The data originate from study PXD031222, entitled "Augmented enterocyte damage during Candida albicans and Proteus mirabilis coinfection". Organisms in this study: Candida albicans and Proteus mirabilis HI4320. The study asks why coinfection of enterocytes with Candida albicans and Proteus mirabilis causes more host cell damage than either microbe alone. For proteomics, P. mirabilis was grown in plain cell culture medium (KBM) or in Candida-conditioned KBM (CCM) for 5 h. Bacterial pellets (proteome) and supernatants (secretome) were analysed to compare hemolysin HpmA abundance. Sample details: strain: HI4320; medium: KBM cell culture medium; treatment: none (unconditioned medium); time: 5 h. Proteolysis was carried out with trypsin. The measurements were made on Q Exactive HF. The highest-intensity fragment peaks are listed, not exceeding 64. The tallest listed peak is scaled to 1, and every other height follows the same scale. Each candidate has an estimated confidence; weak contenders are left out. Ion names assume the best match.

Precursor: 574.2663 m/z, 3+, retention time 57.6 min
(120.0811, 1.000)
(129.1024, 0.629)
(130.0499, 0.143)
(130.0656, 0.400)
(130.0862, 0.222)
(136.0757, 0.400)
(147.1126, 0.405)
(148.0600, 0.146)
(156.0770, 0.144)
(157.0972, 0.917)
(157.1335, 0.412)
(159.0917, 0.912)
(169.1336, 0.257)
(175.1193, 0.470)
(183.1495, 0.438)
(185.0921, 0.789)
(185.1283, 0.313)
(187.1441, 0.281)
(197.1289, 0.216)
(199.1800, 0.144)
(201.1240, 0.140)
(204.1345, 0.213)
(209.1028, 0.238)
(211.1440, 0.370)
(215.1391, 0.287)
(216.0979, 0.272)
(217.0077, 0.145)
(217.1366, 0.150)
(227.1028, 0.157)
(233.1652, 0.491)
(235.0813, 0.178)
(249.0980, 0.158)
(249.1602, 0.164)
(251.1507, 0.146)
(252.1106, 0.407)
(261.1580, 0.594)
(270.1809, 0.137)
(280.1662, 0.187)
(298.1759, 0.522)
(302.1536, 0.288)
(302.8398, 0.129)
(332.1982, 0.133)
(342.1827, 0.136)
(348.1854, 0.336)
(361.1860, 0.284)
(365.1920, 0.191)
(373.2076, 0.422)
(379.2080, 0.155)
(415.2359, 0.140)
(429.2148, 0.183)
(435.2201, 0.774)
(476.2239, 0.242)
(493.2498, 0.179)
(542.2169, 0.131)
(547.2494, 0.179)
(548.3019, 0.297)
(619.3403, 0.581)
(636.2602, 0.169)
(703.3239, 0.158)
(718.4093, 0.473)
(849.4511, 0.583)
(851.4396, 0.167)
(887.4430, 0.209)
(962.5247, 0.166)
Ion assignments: 148.0600 is y(1) | 542.2169 is y(5) | 379.2080 is b(3) | 493.2498 is b(4) | 130.0499 is y(1)-H2O | 476.2239 is b(4)-NH3 | 636.2602 is b(5)-NH3 | 159.0917 is Imm-W
Candidate sequences:
1. QIHNC[Carbamidomethyl]WLLNHAGEE, 0.90
PTMs: carbamidomethylation on C5 | Molecular formula: C74H109N23O23S | Monoisotopic mass: 1719.7787 Da | Share of listed intensity explained: 10% | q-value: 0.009 | Organism: Proteus mirabilis | Neutral mass: 1719.777 Da